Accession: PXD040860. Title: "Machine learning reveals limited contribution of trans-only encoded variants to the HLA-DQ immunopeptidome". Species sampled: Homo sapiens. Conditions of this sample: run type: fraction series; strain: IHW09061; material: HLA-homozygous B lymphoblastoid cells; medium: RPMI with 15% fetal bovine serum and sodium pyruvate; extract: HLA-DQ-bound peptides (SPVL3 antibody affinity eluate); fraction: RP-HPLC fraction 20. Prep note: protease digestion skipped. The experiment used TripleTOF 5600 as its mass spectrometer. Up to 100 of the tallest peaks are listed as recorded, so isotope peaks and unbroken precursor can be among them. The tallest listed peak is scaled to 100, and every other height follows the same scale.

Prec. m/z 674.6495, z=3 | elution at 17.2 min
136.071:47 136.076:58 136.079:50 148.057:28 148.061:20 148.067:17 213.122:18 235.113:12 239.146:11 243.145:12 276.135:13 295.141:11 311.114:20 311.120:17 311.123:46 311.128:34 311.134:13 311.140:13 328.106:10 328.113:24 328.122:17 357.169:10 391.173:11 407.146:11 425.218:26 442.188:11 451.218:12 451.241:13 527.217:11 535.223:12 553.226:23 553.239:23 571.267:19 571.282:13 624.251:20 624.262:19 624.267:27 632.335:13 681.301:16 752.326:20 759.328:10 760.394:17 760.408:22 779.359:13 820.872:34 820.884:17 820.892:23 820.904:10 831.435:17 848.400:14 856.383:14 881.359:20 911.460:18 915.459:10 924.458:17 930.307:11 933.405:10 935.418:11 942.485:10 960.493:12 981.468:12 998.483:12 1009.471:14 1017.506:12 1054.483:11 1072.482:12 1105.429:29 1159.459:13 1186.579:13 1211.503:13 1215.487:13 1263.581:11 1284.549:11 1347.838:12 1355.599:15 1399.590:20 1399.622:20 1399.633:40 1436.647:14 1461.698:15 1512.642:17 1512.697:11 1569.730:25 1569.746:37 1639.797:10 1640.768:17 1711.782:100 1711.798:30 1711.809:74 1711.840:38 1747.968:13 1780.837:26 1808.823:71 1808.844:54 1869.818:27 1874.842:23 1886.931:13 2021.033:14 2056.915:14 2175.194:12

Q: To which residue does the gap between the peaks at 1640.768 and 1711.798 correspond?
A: They sit 71.030 apart, and that matches alanine (A) (residue mass 71.037).

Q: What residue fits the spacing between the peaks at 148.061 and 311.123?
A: The match is tyrosine (Y): gap 163.062, residue mass 163.063.

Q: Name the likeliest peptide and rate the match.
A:
1. PDDPQAQEKFQDLGAAYE (confidence 99%)

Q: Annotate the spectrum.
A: 148.06 = y1, 311.12 = y2, 571.28 = y10++, 328.11 = b3, 553.23 = b5, 624.26 = b6, 752.33 = b7, 881.36 = b8, 1009.47 = b9, 1399.62 = b12, 1512.70 = b13, 1569.73 = b14, 1640.77 = b15, 820.88 = b15++, 1711.80 = b16, 856.38 = b16++, 1874.84 = b17, 848.40 = y8-H2O, 407.15 = b4-H2O, 535.22 = b5-H2O, 981.47 = a9, 425.22 = int. PQAQ, 136.08 = Imm-Y

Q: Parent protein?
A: DnaJ homolog subfamily B member 11 (DNAJB11, Q9UBS4), residues 58 to 75.

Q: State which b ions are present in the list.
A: b3, b5, b6, b7, b8, b9, b12, b13, b14, b15, b16 and b17.

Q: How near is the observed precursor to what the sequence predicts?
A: Expected m/z 674.6411; deviation +12.5 ppm.